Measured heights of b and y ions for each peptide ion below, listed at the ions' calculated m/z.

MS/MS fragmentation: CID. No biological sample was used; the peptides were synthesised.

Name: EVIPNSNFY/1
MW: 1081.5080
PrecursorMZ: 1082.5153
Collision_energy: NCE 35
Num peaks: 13
329.150 4 y2
342.202 1 b3
439.255 1 b4
443.193 2 y3
530.225 7 y4
553.298 4 b5
640.330 12 b6
644.267 4 y5
741.320 999 y6
754.373 31 b7
854.404 126 y7
901.441 111 b8
953.473 2 y8

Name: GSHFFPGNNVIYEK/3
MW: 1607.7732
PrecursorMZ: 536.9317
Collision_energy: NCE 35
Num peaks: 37
215.098 1 b4(2+)
220.113 1 y3(2+)
276.155 33 y2
276.655 33 y4(2+)
282.120 5 b3
288.632 4 b5(2+)
326.189 13 y5(2+)
337.158 34 b6(2+)
365.669 63 b7(2+)
383.211 45 y6(2+)
429.188 22 b4
439.219 232 y3
440.232 115 y7(2+)
468.743 2 y8(2+)
517.269 97 y9(2+)
529.246 487 b10(2+)
552.303 999 y4
576.257 114 b5
585.788 98 b11(2+)
590.803 33 y10(2+)
651.371 152 y5
664.338 5 y11(2+)
667.320 41 b12(2+)
673.309 4 b6
730.331 50 b7
731.841 67 b13(2+)
732.867 58 y12(2+)
765.414 97 y6
776.383 3 y13(2+)
844.374 41 b8
879.457 22 y7
936.479 12 y8
958.417 46 b9
1033.531 2 y9
1057.485 10 b10
1170.569 1 b11
1180.600 1 y10

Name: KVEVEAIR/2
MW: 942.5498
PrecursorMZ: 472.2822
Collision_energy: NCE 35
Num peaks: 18
175.119 51 y1
228.171 78 b2
288.203 36 y2
293.166 2 b5(2+)
294.179 3 y5(2+)
357.213 52 b3
358.701 26 y6(2+)
359.240 107 y3
385.226 11 b7(2+)
408.235 55 y7(2+)
456.282 71 b4
488.283 175 y4
585.324 46 b5
587.351 289 y5
656.361 43 b6
716.394 999 y6
769.445 70 b7
815.462 905 y7

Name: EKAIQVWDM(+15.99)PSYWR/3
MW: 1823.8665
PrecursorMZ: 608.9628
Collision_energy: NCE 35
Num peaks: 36
175.119 10 y1
181.103 3 y2(2+)
258.145 42 b2
262.634 9 y3(2+)
306.150 2 y4(2+)
329.182 19 b3
335.200 15 b6(2+)
354.677 319 y5(2+)
361.198 94 y2
428.195 200 y6(2+)
428.240 200 b7(2+)
442.266 146 b4
485.708 196 y7(2+)
485.753 196 b8(2+)
524.262 147 y3
559.271 377 b9(2+)
570.325 184 b5
578.748 501 y8(2+)
611.294 3 y4
628.282 370 y9(2+)
651.313 322 b11(2+)
669.393 220 b6
692.311 390 y10(2+)
708.346 999 y5
732.845 20 b12(2+)
748.853 44 y11(2+)
784.372 74 y12(2+)
825.885 29 b13(2+)
848.419 53 y13(2+)
855.382 233 y6
855.472 233 b7
970.409 270 y7
970.499 270 b8
1117.535 111 b9
1156.488 36 y8
1255.556 7 y9

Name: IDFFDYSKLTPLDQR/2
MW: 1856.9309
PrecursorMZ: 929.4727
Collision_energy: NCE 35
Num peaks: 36
303.178 699 y2
376.187 26 b3
418.204 43 y3
485.788 20 y8(2+)
508.740 6 b8(2+)
523.255 32 b4
529.304 9 y9(2+)
531.289 12 y4
565.282 10 b9(2+)
610.835 58 y10(2+)
615.806 5 b10(2+)
628.341 959 y5
638.282 125 b5
664.332 7 b11(2+)
668.349 64 y11(2+)
729.389 798 y6
741.883 63 y12(2+)
801.345 92 b6
815.417 999 y13(2+)
842.417 647 b14(2+)
842.473 647 y7
872.931 27 y14(2+)
888.377 85 b7
970.568 255 y8
1016.472 94 b8
1057.600 342 y9
1129.556 371 b9
1220.663 283 y10
1230.604 396 b10
1327.657 76 b11
1335.690 139 y11
1440.741 23 b12
1482.759 12 y12
1555.768 641 b13
1629.827 6 y13
1683.826 25 b14

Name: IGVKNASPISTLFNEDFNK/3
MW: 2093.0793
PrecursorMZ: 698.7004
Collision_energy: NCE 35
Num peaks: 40
199.642 4 b4(2+)
261.156 47 y2
262.129 17 y4(2+)
270.181 18 b3
292.182 5 b6(2+)
384.224 43 b8(2+)
398.276 17 b4
408.224 39 y3
440.766 57 b9(2+)
457.206 69 y7(2+)
484.282 131 b10(2+)
512.319 23 b5
513.748 67 y8(2+)
523.251 133 y4
534.806 137 b11(2+)
564.272 81 y9(2+)
583.356 233 b6
591.348 485 b12(2+)
607.788 59 y10(2+)
652.294 179 y5
664.882 161 b13(2+)
670.388 399 b7
712.856 33 y12(2+)
721.904 130 b14(2+)
756.372 41 y13(2+)
766.337 218 y6
767.441 111 b8
786.425 138 b15(2+)
843.938 82 b16(2+)
848.912 86 y15(2+)
880.525 76 b9
912.960 87 y16(2+)
913.405 999 y7
967.557 48 b10
1026.489 121 y8
1068.605 36 b11
1127.537 32 y9
1181.689 27 b12
1214.569 46 y10
1686.870 2 b16

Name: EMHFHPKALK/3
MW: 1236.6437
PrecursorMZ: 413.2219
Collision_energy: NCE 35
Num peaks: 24
147.113 87 y1
166.121 3 y3(2+)
199.578 18 b3(2+)
230.168 10 y4(2+)
260.197 27 y2
261.090 104 b2
273.112 10 b4(2+)
278.694 999 y5(2+)
331.234 61 y3
341.642 78 b5(2+)
347.224 83 y6(2+)
390.168 45 b6(2+)
398.149 157 b3
420.758 491 y7(2+)
454.216 15 b7(2+)
459.329 50 y4
489.288 963 y8(2+)
489.734 963 b8(2+)
545.218 26 b4
546.276 937 b9(2+)
556.382 216 y5
682.277 108 b5
693.441 15 y6
840.509 7 y7